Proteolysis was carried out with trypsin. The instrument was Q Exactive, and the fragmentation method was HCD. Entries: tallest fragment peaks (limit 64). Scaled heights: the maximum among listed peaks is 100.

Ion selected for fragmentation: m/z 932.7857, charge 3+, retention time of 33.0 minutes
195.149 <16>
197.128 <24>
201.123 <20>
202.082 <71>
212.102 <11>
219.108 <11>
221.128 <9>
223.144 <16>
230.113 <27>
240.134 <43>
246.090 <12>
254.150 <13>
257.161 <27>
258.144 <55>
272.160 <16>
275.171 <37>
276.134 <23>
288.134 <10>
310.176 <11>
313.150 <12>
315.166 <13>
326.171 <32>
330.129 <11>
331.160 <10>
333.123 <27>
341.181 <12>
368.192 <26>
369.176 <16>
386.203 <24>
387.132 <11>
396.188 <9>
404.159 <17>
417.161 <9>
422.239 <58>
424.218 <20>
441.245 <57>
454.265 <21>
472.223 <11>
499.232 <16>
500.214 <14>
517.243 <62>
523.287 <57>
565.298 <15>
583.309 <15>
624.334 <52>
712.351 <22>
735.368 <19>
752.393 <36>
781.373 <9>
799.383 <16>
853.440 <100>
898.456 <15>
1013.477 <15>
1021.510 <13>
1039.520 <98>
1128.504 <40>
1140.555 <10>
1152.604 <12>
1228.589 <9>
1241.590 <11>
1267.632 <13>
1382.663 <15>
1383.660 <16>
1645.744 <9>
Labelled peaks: [(275.171, "y(2)"), (422.239, "y(3)"), (523.287, "y(4)"), (624.334, "y(5)"), (752.393, "y(6)"), (853.440, "y(7)"), (1039.520, "y(8)"), (1152.604, "y(9)"), (1267.632, "y(10)"), (1382.663, "y(11)"), (1140.555, "y(19)^2"), (272.160, "b(3)"), (386.203, "b(4)"), (517.243, "b(5)"), (1228.589, "b(11)"), (257.161, "y(2)-H2O"), (258.144, "y(2)-NH3"), (735.368, "y(6)-NH3"), (1021.510, "y(8)-H2O"), (254.150, "b(3)-H2O"), (368.192, "b(4)-H2O"), (369.176, "b(4)-NH3"), (499.232, "b(5)-H2O"), (500.214, "b(5)-NH3"), (197.128, "PV internal"), (201.123, "LS internal"), (202.082, "SN internal"), (212.102, "TQ-H2O internal"), (230.113, "TQ internal"), (246.090, "NM internal"), (276.134, "FQ internal"), (288.134, "WT internal"), (313.150, "TQT-H2O internal"), (315.166, "LSN internal"), (326.171, "PVE internal"), (330.129, "VDD internal"), (331.160, "TQT internal"), (333.123, "SNM internal"), (417.161, "SVDD internal"), (454.265, "PVEK internal"), (583.309, "PVEKE internal"), (712.351, "PVEKEE internal"), (1383.660, "y(11) iso1")]
Peptide: ALSNMPVEKEESVDDIWTQTTFQK - 0.99
Mods: none
Chemical formula: C122H190N30O43S
Precursor error: +1.0 ppm
Share of listed intensity explained: 76%